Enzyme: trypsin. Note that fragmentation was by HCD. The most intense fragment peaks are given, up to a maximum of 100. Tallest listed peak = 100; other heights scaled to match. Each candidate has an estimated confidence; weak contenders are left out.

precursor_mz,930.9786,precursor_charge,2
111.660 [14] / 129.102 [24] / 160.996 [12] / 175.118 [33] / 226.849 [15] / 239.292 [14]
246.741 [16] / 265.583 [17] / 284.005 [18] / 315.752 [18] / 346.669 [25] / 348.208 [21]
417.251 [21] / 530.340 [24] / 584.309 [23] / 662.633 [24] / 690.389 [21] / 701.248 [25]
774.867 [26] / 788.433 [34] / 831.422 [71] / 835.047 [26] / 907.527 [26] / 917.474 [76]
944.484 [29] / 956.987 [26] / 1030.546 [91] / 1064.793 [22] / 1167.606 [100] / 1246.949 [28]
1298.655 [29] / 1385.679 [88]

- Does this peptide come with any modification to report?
  Negative.

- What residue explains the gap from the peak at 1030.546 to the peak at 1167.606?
  Gap of 137.060 observed, consistent with residue mass 137.059 for histidine (H).

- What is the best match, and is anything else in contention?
  AKLYSMHLEEEINKR
Confidence in the match: very likely, 95%

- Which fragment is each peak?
  175.118: y1
417.251: y3
530.340: y4
584.309: y9(2+)
774.867: y12(2+)
788.433: y6
831.422: b7
917.474: y7
944.484: b8
1030.546: y8
1167.606: y9
1298.655: y10
1385.679: y11